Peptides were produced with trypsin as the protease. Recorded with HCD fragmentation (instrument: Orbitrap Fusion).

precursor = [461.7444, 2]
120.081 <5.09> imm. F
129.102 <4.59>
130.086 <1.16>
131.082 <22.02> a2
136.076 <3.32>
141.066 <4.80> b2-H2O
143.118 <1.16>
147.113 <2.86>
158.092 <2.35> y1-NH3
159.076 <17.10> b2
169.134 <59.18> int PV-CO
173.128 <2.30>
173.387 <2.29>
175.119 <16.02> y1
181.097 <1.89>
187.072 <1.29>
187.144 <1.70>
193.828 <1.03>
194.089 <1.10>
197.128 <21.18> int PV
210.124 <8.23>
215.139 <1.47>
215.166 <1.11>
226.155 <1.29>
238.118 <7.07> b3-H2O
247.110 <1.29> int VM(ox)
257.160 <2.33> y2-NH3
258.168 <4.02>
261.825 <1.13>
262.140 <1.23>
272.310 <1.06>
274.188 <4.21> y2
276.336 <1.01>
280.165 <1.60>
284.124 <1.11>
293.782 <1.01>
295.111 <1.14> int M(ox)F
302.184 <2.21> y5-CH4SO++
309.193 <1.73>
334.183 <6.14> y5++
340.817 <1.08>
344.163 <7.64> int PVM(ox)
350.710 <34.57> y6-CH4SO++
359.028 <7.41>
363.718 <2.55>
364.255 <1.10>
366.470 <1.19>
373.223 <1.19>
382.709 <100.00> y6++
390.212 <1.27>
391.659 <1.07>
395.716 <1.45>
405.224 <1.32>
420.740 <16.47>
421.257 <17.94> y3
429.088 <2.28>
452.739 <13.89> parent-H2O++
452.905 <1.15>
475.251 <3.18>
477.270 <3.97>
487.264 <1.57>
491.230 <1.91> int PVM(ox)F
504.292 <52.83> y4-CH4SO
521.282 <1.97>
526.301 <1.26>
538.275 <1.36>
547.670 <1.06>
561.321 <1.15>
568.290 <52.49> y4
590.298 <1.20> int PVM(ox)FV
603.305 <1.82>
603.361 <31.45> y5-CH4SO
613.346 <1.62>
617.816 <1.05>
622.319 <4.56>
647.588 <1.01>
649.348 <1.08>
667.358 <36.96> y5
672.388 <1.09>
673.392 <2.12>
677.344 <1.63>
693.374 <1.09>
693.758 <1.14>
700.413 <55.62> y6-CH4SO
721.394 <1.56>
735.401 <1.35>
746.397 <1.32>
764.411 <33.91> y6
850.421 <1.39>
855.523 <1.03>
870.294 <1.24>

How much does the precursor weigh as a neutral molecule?
A neutral mass of 921.474 Da follows from (m/z − 1.00728) × 2.

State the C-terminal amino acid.
Arginine, i.e. R.

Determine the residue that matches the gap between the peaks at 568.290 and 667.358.
The residue mass of valine (V) is 99.068, which matches the gap of 99.068.

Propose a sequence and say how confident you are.
GTPVM(ox)FVR 99%

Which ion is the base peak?
At m/z 382.709 the ion is y6++, which denotes the last 6 residues (PVMFVR), charge 2+.

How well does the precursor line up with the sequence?
The error is 0.0 ppm relative to the theoretical m/z of 461.7444.

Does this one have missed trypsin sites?
Missed cleavages: none.